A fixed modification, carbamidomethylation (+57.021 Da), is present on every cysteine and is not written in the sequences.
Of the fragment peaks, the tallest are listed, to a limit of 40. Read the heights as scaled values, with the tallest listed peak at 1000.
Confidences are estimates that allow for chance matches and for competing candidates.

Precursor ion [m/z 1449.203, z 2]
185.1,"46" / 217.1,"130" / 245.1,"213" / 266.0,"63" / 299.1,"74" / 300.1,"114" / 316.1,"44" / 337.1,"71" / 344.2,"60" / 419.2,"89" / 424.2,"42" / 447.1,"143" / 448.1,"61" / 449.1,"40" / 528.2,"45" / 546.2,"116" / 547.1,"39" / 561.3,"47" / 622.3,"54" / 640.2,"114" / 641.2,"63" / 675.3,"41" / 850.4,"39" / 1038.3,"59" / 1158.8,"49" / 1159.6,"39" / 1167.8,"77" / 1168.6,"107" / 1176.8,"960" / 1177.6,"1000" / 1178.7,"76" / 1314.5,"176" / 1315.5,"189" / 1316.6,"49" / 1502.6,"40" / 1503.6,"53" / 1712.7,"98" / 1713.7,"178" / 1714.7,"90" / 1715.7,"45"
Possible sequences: unidentified
Neutral mass: 2896.391 Da

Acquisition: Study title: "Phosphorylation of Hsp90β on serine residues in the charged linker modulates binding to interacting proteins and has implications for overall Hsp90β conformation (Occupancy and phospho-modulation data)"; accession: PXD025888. Organism: Homo sapiens. For these measurements the instrument was Orbitrap Fusion. Fragment m/z values are accurate only to about 0.5.